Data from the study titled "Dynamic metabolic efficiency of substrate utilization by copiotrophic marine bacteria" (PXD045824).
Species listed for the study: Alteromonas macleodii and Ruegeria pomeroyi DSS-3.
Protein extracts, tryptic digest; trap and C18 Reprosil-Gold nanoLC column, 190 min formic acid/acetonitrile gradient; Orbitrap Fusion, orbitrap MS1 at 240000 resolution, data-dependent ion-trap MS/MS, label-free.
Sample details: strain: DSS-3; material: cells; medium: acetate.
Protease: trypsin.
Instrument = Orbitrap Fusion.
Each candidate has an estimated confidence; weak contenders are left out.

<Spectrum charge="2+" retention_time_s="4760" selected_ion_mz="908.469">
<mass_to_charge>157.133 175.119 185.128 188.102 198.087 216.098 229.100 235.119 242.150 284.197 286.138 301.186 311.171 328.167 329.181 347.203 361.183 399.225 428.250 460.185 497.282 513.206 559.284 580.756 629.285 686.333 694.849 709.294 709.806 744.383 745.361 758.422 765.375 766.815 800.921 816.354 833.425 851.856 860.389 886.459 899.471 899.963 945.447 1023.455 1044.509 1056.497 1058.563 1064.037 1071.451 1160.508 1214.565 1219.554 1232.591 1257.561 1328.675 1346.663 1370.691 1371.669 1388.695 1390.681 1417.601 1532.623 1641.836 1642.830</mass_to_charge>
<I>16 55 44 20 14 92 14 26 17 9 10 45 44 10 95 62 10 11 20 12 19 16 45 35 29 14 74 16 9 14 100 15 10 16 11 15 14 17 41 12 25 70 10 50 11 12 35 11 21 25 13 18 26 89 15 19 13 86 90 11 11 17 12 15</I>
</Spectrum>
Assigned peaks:
175.119	y(1) +R
361.183	y(3) +GE
833.425	y(7)
1388.695	y(12)
694.849	y(12)(2+)
744.383	y(13)(2+) +V
800.921	y(14)(2+) +L
216.098	b(2) +NT
329.181	b(3) +L
428.250	b(4) +V
1641.836	b(15)
1044.509	y(9)-17
1370.691	y(12)-18
1371.669	y(12)-17
686.333	y(12)-17(2+)
198.087	b(2)-18
311.171	b(3)-18
188.102	a(2)
301.186	a(3)
899.471	precursor-18(2+)
899.963	precursor-17(2+)
229.100	internal-PM
328.167	internal-VPM
1642.830	b(15) M+1
Peptide: NTLVPMVVEQTSRGER 90%
Mods: none
Calculated monoisotopic mass: 1814.9309 Da
Bond coverage: 6 of 15
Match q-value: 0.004
From protein: ATP-dependent Clp protease proteolytic subunit (clpP, Q5LUQ0)
Organism: Ruegeria pomeroyi
Cleavage: one end was not made by the enzyme